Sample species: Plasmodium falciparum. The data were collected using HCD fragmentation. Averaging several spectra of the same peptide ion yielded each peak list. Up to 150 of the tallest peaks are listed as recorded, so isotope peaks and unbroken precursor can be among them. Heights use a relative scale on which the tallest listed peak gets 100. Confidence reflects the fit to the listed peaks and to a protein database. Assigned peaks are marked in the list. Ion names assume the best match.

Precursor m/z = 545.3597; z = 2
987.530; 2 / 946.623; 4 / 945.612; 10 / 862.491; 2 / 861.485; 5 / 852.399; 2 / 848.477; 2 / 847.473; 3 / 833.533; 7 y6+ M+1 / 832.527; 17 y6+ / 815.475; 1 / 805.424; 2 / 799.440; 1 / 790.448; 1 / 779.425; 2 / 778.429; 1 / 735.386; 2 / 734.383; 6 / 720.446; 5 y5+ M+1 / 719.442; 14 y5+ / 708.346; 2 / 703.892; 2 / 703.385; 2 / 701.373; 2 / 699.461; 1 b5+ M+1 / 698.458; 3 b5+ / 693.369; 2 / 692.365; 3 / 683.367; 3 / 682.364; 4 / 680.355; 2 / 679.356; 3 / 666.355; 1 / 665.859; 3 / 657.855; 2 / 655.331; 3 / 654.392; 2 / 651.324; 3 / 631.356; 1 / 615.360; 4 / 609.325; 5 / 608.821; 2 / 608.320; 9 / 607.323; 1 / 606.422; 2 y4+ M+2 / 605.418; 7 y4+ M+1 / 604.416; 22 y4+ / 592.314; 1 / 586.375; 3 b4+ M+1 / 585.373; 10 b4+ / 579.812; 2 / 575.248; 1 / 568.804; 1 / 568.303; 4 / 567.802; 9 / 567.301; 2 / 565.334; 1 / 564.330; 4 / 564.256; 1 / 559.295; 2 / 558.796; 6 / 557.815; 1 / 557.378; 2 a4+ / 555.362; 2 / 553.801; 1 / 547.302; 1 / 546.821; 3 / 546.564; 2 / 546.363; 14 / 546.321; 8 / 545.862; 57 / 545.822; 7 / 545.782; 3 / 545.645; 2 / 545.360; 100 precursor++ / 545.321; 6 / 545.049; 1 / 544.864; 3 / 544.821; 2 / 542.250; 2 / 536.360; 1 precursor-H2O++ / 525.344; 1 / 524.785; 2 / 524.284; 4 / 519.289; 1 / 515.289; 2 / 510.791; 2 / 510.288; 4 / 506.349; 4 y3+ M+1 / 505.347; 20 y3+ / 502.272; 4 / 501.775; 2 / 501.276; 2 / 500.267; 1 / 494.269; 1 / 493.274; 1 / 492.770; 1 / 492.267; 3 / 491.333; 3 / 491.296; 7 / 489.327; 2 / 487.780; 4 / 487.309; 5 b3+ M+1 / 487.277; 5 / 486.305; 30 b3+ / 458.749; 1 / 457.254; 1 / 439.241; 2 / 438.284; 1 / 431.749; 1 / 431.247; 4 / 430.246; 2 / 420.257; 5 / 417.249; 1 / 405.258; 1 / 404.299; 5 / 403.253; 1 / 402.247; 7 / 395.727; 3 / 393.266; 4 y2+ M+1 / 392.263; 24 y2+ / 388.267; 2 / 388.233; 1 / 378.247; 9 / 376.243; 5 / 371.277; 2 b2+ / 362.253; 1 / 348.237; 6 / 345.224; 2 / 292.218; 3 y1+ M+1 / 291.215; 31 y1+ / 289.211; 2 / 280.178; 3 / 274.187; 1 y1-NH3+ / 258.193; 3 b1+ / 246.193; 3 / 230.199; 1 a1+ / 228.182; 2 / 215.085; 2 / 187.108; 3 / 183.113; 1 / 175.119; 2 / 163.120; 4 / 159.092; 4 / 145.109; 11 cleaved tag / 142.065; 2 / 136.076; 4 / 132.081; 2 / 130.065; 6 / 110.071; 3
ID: [iTRAQ4plex]-IIDVITK[iTRAQ4plex]
Confidence: confident
PTMs: an iTRAQ 4-plex tag on the N-terminus and an iTRAQ 4-plex tag on K7
Intensity explained: 44%